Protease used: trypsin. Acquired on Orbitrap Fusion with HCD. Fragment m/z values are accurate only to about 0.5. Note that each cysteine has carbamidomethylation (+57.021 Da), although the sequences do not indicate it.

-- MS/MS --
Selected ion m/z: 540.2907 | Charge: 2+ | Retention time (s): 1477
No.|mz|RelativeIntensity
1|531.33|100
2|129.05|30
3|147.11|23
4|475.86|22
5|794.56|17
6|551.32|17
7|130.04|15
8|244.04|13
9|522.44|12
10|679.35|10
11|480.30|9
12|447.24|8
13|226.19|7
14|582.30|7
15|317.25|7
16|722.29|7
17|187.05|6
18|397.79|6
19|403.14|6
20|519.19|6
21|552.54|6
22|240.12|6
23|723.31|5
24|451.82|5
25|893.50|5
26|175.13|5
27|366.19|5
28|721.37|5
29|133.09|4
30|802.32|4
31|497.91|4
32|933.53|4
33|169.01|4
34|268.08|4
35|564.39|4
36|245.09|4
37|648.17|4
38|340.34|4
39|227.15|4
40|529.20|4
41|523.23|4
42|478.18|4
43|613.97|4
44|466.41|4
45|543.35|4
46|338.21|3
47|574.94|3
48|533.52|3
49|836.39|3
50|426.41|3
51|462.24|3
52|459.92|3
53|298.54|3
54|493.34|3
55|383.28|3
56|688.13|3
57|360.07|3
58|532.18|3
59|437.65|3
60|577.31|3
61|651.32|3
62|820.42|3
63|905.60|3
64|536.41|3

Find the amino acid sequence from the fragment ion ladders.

The precursor has m/z 540.2907 and charge 2+, which gives a neutral mass of 1078.567 Da.

y ions, from the C-terminus, starting at water plus a proton (19.018):
y1 147.11: +128.09 = K/Q
y3 317.25: +170.14 = maybe A + V, or G + L/I; order not shown
y4 480.30: +163.05 = Y
y5 551.32: +71.02 = A
y6 679.35: +128.03 = K/Q
y7 794.56: +115.21 = D
y8 893.50: +98.94 = V
Remainder from the last y ion to MH+: 186.07 = maybe W, or A + D, or E + G, or S + V; order not shown

b series | from N-terminus | start H+ (1.007):
b 187.05: +186.04 = maybe W, or A + D, or E + G, or S + V; order not shown
b 529.20: +342.15 = maybe R + W; order not shown
b 820.42: +291.22 = maybe C(+57.02) + M, or K/Q + Y; order not shown
How far from the last b ion to MH+ minus water? 241.14 = maybe K/Q + L/I; order not shown

Across the two ladders, b 820.42 to the complement of y 317.25: 57.09 = G
Across the two ladders, b 820.42 to the complement of y 147.11: 113.05 = L/I

From these steps alone: [gap 186.04]VD(K/Q)AYGL(K/Q). I and L are not distinguished.

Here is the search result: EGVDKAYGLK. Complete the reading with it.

186.04: EG, 186.064 by calculation
Peptide mass: 1078.566 Da (calculated).

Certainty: high
Peaks accounted for:
531.33 p-18^2
129.05 y_1-18
147.11 y_1
475.86 y_9^2
794.56 y_7
551.32 y_5
679.35 y_6
480.30 y_4
582.30 b_6-18
317.25 y_3
187.05 b_2
893.50 y_8
802.32 b_8-18
169.01 b_2-18
268.08 b_3-18
529.20 b_5
462.24 y_4-18
820.42 b_8